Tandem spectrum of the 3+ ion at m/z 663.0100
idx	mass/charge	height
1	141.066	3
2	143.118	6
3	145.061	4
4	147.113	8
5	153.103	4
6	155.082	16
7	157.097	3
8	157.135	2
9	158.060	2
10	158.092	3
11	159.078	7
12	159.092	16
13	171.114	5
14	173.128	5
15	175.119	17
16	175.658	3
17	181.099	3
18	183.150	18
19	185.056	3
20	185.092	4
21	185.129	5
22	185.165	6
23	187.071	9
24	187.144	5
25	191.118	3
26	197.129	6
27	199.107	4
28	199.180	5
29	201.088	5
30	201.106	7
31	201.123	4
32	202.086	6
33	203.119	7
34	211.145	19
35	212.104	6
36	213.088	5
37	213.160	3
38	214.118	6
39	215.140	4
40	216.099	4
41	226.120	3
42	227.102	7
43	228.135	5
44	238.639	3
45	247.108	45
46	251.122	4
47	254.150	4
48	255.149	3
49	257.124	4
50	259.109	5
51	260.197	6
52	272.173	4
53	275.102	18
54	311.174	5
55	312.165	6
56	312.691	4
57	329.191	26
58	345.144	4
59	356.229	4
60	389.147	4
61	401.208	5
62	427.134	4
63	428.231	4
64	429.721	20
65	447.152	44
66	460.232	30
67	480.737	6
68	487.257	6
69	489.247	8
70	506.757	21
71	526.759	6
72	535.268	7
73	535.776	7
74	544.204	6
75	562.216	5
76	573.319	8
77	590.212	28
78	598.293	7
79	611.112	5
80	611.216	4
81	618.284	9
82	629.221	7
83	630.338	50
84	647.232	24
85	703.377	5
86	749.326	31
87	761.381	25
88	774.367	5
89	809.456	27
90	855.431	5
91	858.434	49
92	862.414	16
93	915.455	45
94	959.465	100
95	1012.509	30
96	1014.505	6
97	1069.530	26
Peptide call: QYDGKGVGLGPGPMGLMGPR
Match probability: 90%
PTMs: none | Molecular formula: C86H139N25O25S2 | Calculated monoisotopic mass: 1985.9815 Da | Cleavages seen: 11 of 19 | Protein match: Collagen alpha-2(I) chain (COL1A2, P08123) | Species: Homo sapiens | Precursor neutral mass: 1986.008 Da
Annotated peaks:
- y1, 175.119
- y2, 272.173
- y3, 329.191
- y4, 460.232
- y5, 573.319
- y6, 630.338
- y7, 761.381
- y8, 858.434
- y8^2, 429.721
- y9, 915.455
- y10, 1012.509
- y10^2, 506.757
- y11, 1069.530
- y11^2, 535.268
- y1-17, 158.092
- y2-17, 255.149
- y3-17, 312.165
- y11-17^2, 526.759
- b2-17, 275.102
- b3-18, 389.147
- b4-17, 447.152
- int. GL-28, 143.118
- int. GP, 155.082
- int. GV, 157.097
- int. GL, 171.114
- int. GPG, 212.104
- int. GVG, 214.118
- int. GLG, 228.135

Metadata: Biological source: Homo sapiens. Sample details: material: colon mucosa biopsy (sigmoid); clinical group: healthy control; method: nanoLC C18, Q Exactive Plus, positive DDA, label-free. Fragmented using HCD.